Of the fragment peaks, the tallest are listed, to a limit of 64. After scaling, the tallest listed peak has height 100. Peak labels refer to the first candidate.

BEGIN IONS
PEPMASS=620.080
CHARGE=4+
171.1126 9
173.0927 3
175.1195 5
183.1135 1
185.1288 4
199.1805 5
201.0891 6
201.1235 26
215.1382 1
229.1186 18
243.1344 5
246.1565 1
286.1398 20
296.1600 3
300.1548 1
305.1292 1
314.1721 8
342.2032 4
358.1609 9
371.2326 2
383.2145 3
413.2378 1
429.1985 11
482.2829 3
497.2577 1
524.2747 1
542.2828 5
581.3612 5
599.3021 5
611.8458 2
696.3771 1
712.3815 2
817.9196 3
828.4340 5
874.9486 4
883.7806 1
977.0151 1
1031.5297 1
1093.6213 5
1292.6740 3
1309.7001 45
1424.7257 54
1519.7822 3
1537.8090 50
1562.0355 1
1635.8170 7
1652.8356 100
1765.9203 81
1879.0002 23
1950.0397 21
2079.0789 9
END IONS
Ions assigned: 175.12 y1; 246.16 y2; 383.21 y3; 482.28 y4; 696.38 y6; 1093.62 y9; 1309.70 y11; 1424.73 y12; 1537.81 y13; 1652.84 y14; 1765.92 y15; 1879.00 y16; 1950.04 y17; 2079.08 y18; 171.11 b2; 286.14 b3; 599.30 b6; 712.38 b7; 1292.67 y11-NH3; 1635.82 y14-NH3; 817.92 y14-H2O++; 874.95 y15-NH3++; 1031.53 y18-NH3++; 173.09 int EA-CO; 185.13 int AL; 201.09 int EA; 201.12 int ID-CO; 215.14 int LE-CO; 229.12 int ID; 243.13 int LE; 296.16 int LEA-H2O; 314.17 int LEA; 342.20 int IDL; 358.16 int DLE; 413.24 int ALLD; 429.20 int DLEA
Leading candidate: GIDLEALLDLDSEQLRDVVHAR, probability 99%
Mods: none
Formula: C106H177N31O37
Share of listed intensity explained: 94%
Cleavages seen: 16 of 21
Protein: 40S ribosomal protein S15 (BJF96_g7752, A0A2J8ES41)
Protein positions: 27-48
Precursor neutral mass: 2476.291 Da
Order taken from the database: G1-I2, S12-E13, Q14-R16, D17-V18

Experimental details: Sample species: Verticillium dahliae JR2. The study tests whether the clock proteins Frq and Frh of the plant pathogenic fungus Verticillium dahliae form a complex, and whether this depends on arginine 806 of Frh. GFP pull-downs from strains expressing Frh-GFP or Frh(R806H)-GFP were compared with a wild-type control carrying free GFP, in three biological replicates. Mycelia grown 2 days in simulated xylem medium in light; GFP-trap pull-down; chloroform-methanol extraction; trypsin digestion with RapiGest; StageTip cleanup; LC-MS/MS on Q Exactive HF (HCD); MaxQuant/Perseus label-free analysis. Sample details: strain: JR2; material: mycelium; medium: simulated xylem medium; time: 2 days; extract: GFP pull-down eluate. The sample was digested using trypsin. Analysis was carried out on Q Exactive HF. Note that fragments of known charge are reported as if singly charged.